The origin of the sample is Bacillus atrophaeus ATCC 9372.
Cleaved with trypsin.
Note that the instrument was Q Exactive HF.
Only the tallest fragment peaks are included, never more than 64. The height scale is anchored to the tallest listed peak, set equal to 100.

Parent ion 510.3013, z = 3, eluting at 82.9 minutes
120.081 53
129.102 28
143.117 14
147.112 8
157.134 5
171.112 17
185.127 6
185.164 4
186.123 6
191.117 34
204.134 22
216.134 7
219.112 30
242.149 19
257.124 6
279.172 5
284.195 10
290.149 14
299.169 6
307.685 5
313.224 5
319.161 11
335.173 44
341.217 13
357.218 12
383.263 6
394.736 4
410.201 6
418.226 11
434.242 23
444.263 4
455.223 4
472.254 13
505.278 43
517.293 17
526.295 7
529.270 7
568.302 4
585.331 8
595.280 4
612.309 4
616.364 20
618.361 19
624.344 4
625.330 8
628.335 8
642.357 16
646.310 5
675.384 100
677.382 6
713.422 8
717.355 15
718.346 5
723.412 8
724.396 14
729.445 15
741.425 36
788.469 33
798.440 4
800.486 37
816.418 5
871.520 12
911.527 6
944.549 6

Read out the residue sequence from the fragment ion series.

The uncharged mass of the precursor at m/z 510.3013 (3+) is 1527.882 Da.

y series, reading in from the C-terminus, initial value water plus a proton (19.018):
y1 147.112: +128.094 = K
y2 204.134: +57.022 = G
y3 335.173: +131.039 = M
y4 434.242: +99.069 = V
y5 505.278: +71.036 = A
y6 618.361: +113.083 = L/I
y7 675.384: +57.023 = G
y8 788.469: +113.085 = L/I
y10 944.549: +156.080 = a gap (could be G + V, in either order)
Between the last y ion and the whole peptide (MH+): 584.34 = an open gap

For the b series, read from the N-terminus and start from a proton (1.007):
b2 216.134: +215.127 = a gap (could be K + S, in either order)
b4 472.254: +256.120 = a mass that would fit Q + Q
b5 585.331: +113.077 = L/I
b6 642.357: +57.026 = G
b7 741.425: +99.068 = V
b9 911.527: +170.102 = a gap (could be A + V, or G + L/I, in either order)

Sequence with mass gaps: {215.127}{256.120}LGVLGLAVMGK. Each L may be isoleucine.

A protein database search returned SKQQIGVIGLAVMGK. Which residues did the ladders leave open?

SK accounts for the 215.127 gap (calc. 215.127).
QQ accounts for the 256.120 gap (calc. 256.117).
The whole peptide comes to 1527.881 Da, against 1527.882 measured.

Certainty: 0.99
Peak labels: 129.102 (y1-H2O) | 143.117 (IG-CO internal) | 147.112 (y1) | 157.134 (LA-CO internal) | 171.112 (IG internal) | 185.127 (LA internal) | 186.123 (y2-H2O) | 204.134 (y2) | 216.134 (b2) | 242.149 (QI internal) | 284.195 (IGL internal) | 299.169 (QIG internal) | 335.173 (y3) | 341.217 (GLAV internal) | 383.263 (IGVI internal) | 394.736 (y8^2) | 434.242 (y4) | 455.223 (b4-NH3) | 472.254 (b4) | 505.278 (y5) | 568.302 (b5-NH3) | 585.331 (b5) | 618.361 (y6) | 624.344 (b6-H2O) | 625.330 (b6-NH3) | 642.357 (b6) | 675.384 (y7) | 723.412 (b7-H2O) | 724.396 (b7-NH3) | 741.425 (b7) | 788.469 (y8) | 911.527 (b9) | 944.549 (y10)
Probable co-eluting peptide: QAGVAANVVAEINDR, 3+, precursor 509.60. Ions: 257.124 (b3) | 612.309 (b7) | 646.310 (y5) | 717.355 (y6) | 816.418 (y7)